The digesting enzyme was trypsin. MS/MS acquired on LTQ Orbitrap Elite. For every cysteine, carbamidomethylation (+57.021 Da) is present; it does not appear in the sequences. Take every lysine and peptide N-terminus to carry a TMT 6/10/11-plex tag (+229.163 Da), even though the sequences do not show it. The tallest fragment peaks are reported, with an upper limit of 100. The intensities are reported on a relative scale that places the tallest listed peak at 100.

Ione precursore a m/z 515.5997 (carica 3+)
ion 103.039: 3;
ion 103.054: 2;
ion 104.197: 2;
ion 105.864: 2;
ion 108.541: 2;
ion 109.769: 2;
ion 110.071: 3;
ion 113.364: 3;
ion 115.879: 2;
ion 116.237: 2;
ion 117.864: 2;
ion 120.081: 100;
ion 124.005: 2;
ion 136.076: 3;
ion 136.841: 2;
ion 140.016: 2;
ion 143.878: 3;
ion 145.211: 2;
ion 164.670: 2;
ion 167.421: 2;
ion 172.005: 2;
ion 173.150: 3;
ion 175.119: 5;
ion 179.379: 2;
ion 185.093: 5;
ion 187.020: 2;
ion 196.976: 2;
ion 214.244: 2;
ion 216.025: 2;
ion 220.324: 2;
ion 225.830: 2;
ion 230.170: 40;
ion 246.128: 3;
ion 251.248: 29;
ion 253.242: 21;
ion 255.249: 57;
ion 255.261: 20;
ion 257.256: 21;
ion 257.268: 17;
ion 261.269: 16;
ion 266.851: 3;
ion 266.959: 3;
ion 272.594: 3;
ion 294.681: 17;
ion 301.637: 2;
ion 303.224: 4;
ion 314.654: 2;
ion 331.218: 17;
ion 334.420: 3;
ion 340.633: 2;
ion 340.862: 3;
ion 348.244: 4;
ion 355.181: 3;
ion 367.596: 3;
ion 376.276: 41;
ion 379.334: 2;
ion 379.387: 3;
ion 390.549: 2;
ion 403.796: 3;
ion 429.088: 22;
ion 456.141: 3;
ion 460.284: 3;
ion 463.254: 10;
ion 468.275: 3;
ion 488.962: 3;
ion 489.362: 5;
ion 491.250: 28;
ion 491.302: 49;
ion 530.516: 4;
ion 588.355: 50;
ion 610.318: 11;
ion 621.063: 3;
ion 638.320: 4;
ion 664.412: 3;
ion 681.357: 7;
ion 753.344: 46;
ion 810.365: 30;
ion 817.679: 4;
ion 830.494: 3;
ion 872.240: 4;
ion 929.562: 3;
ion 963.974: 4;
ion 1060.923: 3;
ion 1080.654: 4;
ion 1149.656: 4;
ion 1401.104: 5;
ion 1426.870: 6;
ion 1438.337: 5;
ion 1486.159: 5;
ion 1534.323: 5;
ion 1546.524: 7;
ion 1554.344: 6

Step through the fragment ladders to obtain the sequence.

The precursor appears at m/z 515.5997 with charge 3+; its neutral mass is 1543.777 Da.

With water plus a proton (19.018) as the starting point, the y ladder from the C-terminus reads:
y1 376.276: +357.258 = K(+229.16)
y2 491.302: +115.026 = D
y3 588.355: +97.053 = P
From the last y ion up to MH+: 956.43 = an unassigned stretch

The b ladder begins at 1.007 (a proton) and is read from the N-terminus:
b1 331.218: +330.211 = T with the terminal +229.16
b2 491.250: +160.032 = C(+57.02)
b3 638.320: +147.070 = F
b4 753.344: +115.024 = D
b5 810.365: +57.021 = G

From b 810.365, y 588.355 and the neutral mass: 147.07 = F

The peptide comes out as TCFDGFPDK, calculated mass 1543.775 Da.

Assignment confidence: 99%
Explained peaks:
120.081	Imm-F
230.170	whole tag
294.681	y3²⁺
303.224	a1
331.218	b1
376.276	y1
463.254	a2
491.250	b2
491.302	y2
588.355	y3
610.318	a3
638.320	b3
753.344	b4
810.365	b5